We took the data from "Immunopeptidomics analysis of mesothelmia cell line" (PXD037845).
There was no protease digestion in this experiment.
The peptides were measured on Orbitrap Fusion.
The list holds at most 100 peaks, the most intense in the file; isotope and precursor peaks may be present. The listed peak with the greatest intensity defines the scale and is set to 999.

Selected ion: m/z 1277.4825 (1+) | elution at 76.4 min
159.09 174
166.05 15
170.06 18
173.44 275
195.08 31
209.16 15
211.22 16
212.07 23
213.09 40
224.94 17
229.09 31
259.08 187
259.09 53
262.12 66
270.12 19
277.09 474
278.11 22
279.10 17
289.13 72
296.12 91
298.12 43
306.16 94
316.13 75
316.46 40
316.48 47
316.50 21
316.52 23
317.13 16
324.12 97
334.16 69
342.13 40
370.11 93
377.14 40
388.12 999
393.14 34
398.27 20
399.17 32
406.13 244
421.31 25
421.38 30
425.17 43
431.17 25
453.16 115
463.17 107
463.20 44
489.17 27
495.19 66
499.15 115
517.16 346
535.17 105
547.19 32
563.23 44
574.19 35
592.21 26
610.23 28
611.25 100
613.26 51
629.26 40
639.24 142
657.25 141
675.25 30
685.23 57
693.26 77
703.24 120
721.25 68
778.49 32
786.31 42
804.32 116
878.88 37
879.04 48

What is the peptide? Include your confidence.
1. EEM(+15.99)EWFNNY: firm

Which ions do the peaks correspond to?
159.09 -> immonium W; 259.09 -> b(2); 278.11 -> y(2)-H2O; 296.12 -> y(2); 342.13 -> b(3)-CH4SO; 406.13 -> b(3); 463.17 -> int M(+15.99)EW; 463.20 -> int EWF; 517.16 -> b(4)-H2O; 535.17 -> b(4); 592.21 -> int EM(+15.99)EW; 610.23 -> int M(+15.99)EWF; 693.26 -> a(5); 703.24 -> b(5)-H2O; 721.25 -> b(5); 804.32 -> b(6)-CH4SO

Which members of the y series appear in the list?
y2.

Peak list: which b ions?
b2, b3, b4 and b5.